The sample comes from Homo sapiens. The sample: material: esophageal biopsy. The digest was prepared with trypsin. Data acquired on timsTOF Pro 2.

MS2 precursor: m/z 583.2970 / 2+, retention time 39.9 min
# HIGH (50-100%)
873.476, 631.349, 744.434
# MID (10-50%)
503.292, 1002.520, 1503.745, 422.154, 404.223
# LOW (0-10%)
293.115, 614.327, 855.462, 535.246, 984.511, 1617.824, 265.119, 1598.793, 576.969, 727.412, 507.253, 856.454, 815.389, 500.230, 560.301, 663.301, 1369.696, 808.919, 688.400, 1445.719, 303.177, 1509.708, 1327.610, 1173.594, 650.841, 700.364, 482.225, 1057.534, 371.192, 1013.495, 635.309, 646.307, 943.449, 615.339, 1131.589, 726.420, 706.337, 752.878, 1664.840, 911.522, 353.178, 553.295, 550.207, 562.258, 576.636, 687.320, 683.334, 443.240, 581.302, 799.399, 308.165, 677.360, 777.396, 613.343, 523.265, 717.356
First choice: YEELQVTAGR
Match probability: 0.99
Modifications: none | Elemental formula: C50H80N14O18 | Theoretical neutral mass: 1164.5775 Da | Explained intensity: 75% | Bond coverage: 7 of 9 | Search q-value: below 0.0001 | Stretches of unproven order: A8-R10
What each peak is:
a2: 265.119
b2: 293.115
y3: 303.177
int(ELQ-H2O): 353.178
int(ELQ): 371.192
y4: 404.223
b3: 422.154
int(EELQ): 500.230
y5: 503.292
y6-H2O: 613.343
y6-NH3: 614.327
y6: 631.349
b5: 663.301
y7-H2O: 726.420
y7-NH3: 727.412
y7: 744.434
y8-H2O: 855.462
y8-NH3: 856.454
y8: 873.476
y9-H2O: 984.511
y9: 1002.520